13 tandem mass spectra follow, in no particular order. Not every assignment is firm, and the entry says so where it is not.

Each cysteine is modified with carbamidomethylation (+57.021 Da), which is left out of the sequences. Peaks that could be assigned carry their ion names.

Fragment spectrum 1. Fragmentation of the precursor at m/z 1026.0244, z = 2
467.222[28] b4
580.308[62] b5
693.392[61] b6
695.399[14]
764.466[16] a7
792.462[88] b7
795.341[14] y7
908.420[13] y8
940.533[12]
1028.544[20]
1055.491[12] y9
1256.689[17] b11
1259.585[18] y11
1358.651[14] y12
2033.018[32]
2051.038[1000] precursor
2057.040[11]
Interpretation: HITDLLVFGFLQSSGCTR (confidence 0.90)
Elemental formula: C91H143N25O27S
Calculated mass: 2050.0306 Da
Specificity: one end was not made by the enzyme

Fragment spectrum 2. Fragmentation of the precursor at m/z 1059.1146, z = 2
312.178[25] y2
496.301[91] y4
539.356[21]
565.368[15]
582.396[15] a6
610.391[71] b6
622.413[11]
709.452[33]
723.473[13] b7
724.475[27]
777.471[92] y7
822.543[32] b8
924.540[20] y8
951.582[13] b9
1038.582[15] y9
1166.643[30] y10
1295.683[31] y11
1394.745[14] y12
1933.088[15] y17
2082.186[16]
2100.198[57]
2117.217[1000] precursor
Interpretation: IALAQLLVEQNFPAIAIHR (confidence 0.99)
Elemental formula: C98H161N27O25
Calculated mass: 2116.2157 Da
Specificity: one end was not made by the enzyme

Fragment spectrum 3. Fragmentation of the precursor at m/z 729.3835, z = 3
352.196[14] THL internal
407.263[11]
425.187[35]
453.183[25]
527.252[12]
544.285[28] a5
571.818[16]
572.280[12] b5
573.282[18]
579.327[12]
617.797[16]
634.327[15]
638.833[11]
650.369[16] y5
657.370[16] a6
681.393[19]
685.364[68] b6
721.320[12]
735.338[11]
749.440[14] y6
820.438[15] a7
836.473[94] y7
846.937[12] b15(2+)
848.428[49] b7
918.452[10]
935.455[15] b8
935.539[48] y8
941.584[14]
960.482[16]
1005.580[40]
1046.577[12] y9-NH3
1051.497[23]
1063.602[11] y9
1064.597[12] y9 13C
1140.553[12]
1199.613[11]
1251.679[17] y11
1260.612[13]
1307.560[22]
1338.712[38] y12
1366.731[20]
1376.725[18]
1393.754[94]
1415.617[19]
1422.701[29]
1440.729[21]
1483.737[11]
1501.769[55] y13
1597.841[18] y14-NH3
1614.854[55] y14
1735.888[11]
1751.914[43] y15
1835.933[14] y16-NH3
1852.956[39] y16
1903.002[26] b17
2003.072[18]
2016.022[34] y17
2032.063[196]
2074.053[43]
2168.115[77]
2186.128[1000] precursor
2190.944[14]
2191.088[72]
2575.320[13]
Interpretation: LGYTHLYSSTQVSVRPLQH (confidence 0.99)
Elemental formula: C98H152N28O29
Calculated mass: 2185.1280 Da
Specificity: one end was not made by the enzyme

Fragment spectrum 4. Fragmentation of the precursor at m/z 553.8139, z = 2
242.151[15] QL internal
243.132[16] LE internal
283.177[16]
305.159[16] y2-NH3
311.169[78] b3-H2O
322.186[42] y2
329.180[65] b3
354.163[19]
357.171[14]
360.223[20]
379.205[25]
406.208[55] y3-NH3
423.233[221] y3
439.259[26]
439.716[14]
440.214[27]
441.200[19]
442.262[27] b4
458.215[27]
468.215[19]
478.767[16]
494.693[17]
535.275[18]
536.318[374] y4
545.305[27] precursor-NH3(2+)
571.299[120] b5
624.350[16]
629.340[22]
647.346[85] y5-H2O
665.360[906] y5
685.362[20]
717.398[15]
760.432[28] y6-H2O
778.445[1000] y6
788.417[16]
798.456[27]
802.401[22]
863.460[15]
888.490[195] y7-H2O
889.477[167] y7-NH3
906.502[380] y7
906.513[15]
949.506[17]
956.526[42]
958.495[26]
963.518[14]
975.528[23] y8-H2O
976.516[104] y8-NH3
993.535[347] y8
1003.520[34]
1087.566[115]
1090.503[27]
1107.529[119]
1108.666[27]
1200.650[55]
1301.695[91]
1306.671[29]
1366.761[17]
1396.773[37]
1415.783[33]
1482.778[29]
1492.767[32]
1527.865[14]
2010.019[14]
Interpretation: LSQLEITFR (confidence 0.99)
Elemental formula: C50H83N13O15
Calculated mass: 1105.6132 Da
Specificity: one end was not made by the enzyme

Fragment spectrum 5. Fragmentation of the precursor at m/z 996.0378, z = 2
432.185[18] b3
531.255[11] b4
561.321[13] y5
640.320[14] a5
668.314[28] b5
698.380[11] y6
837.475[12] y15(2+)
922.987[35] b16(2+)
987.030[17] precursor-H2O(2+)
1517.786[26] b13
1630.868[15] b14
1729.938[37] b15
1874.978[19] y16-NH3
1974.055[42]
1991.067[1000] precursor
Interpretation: VW(diox)NVHSVLNVLHSLVDK (confidence 0.90)
Elemental formula: C90H143N25O26
Calculated mass: 1990.0636 Da

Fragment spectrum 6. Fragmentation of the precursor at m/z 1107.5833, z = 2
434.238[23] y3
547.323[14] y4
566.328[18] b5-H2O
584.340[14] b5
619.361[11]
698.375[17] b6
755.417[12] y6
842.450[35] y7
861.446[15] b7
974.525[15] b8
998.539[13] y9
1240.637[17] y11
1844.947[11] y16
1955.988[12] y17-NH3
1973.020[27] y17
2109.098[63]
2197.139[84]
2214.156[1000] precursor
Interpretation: LQQTLNYINQGVSHALTWK (confidence 0.99)
Elemental formula: C100H156N28O29
Calculated mass: 2213.1593 Da
Specificity: one end was not made by the enzyme

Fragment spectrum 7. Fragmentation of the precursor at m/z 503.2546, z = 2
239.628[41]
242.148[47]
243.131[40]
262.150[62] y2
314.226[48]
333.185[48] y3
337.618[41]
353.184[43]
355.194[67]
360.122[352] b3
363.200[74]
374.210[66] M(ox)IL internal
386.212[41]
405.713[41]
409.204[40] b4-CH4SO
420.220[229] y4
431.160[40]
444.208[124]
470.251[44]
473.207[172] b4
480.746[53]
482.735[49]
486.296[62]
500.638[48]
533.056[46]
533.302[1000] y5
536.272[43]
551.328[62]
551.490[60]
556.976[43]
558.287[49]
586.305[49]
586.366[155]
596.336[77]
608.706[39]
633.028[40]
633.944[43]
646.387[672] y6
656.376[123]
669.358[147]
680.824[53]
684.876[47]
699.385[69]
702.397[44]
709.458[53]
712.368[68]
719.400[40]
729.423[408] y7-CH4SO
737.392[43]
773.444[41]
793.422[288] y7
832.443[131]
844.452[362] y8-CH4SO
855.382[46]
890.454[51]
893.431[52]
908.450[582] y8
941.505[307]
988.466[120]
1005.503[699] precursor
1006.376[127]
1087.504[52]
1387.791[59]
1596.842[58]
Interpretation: PDM(ox)ILSASR (confidence 0.99)
Elemental formula: C41H72N12O15S
Calculated mass: 1004.4961 Da
Specificity: one end was not made by the enzyme

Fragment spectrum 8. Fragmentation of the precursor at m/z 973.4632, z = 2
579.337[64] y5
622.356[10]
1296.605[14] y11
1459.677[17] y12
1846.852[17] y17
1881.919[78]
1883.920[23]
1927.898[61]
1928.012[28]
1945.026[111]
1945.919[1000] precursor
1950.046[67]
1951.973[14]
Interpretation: VGGSSVYQEAM(ox)NQPGHLR (confidence 0.60) / something else (confidence 0.40)

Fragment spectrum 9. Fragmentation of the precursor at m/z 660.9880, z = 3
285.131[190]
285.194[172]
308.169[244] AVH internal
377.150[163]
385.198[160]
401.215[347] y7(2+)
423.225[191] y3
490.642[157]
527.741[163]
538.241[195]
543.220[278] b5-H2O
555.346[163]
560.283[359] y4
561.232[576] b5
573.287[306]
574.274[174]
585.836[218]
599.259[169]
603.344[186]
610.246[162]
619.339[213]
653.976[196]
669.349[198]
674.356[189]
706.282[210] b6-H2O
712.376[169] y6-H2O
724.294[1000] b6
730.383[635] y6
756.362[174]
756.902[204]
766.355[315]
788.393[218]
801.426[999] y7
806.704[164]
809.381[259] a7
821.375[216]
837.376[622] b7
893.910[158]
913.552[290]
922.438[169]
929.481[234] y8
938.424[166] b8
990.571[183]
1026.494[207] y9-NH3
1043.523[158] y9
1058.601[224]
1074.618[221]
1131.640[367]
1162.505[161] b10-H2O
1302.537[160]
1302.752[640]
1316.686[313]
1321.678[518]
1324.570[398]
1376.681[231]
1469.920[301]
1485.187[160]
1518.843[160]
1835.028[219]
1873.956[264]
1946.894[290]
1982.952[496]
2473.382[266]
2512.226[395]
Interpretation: PTNM(ox)TYITNQAAVHFEK (confidence 0.98)
Elemental formula: C87H133N23O28S
Calculated mass: 1979.9411 Da
Specificity: one end was not made by the enzyme

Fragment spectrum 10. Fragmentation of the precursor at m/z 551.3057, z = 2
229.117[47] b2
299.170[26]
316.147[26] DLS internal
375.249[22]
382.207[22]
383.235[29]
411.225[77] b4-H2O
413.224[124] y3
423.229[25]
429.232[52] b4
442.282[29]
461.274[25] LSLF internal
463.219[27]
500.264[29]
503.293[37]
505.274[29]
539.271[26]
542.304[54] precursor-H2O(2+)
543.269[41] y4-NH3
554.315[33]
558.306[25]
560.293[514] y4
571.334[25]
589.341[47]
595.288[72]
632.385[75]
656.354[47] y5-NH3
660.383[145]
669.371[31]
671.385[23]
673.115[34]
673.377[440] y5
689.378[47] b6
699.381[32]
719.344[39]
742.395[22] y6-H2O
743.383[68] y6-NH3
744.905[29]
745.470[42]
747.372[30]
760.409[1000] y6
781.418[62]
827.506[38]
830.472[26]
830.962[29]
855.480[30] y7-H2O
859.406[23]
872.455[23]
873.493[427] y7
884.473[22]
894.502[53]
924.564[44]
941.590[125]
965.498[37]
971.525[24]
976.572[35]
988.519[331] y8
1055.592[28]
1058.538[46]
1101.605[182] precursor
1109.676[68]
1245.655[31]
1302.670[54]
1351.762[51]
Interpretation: LDLSLFTHR (confidence 0.99)
Elemental formula: C50H80N14O14
Calculated mass: 1100.5978 Da
Specificity: one end was not made by the enzyme

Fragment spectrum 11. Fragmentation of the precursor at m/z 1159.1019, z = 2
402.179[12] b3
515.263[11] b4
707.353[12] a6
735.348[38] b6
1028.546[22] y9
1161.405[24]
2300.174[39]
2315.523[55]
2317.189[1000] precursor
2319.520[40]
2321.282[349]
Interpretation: CLQIGYPTVASVPHSIINGYK (confidence 0.60) / something else (confidence 0.40)

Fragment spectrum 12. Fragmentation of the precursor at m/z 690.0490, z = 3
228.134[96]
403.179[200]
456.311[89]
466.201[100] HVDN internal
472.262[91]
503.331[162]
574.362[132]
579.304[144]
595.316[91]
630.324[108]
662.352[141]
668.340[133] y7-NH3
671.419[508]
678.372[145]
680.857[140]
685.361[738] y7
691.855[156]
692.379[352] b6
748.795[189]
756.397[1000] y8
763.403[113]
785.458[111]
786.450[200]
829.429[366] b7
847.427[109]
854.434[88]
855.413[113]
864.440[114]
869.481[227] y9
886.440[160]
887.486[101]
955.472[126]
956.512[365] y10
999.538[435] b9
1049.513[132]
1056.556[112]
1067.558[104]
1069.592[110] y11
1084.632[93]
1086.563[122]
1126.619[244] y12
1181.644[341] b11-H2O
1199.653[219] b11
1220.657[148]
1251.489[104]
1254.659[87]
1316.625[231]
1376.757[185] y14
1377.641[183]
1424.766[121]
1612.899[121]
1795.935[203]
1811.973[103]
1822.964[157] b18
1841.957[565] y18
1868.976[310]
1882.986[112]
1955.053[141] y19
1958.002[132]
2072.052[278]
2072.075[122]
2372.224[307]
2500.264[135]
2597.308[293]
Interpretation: ILHVDNHIGISIAGLT(-h2o)ADAR (confidence 0.60) / ILHVDNHIGISIAGLTAD(-h2o)AR (confidence 0.25) / something else (confidence 0.15)

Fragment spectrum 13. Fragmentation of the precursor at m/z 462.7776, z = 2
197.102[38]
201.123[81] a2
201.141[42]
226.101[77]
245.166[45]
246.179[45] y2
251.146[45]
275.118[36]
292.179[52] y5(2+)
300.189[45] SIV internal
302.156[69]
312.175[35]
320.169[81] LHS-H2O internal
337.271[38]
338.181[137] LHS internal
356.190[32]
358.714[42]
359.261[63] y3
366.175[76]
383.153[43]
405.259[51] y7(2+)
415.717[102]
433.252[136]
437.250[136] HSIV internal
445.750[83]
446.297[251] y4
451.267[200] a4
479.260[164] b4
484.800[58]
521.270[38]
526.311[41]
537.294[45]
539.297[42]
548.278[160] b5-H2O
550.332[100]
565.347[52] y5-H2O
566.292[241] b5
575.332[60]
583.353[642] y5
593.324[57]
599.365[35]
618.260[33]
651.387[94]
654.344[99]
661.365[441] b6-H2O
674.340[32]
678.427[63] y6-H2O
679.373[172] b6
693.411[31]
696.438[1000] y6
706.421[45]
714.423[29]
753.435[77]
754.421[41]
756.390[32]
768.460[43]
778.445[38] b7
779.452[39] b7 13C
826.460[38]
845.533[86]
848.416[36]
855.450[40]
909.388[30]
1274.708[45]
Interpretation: DILHSIVK (confidence 0.99)
Elemental formula: C42H73N11O12
Calculated mass: 923.5440 Da
Specificity: one end was not made by the enzyme

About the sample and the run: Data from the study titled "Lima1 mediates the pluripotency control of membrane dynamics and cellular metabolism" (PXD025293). Material from Mus musculus was analysed. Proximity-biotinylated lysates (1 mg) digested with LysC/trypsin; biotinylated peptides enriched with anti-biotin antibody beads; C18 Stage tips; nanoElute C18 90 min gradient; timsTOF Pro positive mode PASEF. Cleaved with trypsin. Instrument | timsTOF Pro. Fragment peaks have been charge-reduced to 1+ wherever their charge could be determined.